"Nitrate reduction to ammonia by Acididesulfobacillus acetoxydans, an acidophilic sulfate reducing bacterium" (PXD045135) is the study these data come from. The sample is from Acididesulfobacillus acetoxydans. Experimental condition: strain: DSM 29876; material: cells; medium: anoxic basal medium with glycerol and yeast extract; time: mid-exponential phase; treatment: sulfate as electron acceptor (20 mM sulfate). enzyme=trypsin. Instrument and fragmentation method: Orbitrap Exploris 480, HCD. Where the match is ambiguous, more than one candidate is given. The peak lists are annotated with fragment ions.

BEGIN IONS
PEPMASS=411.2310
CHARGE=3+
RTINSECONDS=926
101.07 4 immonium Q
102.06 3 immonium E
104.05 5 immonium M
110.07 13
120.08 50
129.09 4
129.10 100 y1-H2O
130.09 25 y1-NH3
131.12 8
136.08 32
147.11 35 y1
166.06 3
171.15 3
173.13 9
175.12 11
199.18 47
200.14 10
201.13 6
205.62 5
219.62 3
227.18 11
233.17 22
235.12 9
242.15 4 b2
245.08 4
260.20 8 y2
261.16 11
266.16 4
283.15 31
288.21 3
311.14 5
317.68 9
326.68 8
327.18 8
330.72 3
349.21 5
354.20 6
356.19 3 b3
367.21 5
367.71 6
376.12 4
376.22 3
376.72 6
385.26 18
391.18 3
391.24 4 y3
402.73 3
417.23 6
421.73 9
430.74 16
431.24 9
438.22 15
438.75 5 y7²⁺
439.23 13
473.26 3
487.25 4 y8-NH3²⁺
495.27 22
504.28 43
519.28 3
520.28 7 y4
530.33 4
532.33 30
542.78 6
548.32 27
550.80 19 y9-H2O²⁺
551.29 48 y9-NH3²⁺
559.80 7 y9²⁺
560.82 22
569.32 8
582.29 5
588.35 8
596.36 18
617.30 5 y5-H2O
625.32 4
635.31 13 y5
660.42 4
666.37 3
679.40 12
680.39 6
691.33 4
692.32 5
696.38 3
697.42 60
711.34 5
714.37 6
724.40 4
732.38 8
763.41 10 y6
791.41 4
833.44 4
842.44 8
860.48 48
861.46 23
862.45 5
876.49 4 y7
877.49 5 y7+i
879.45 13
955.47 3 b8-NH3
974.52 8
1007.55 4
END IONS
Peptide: IQNLKDEMLK
Reliability: almost certain, 99%
Could also be: none found
Modified residues: none | Molecular formula: C53H94N14O17S | Monoisotopic mass: 1230.6642 Da | Mass error: +5.6 ppm | Share of listed intensity explained: 26% | Source protein: Formate C-acetyltransferase (DEACI_0759, A0A8S0W6S0) | Residues: 6-15 | Species: Acididesulfobacillus acetoxydans | Observed mass: 1230.671 Da
Likely co-fragmented peptide: ILFYTGRVHK, charge 3, m/z 411.91; its peaks: b2 227.18, y5 596.36, y6 697.42, y7 860.48, y8 1007.55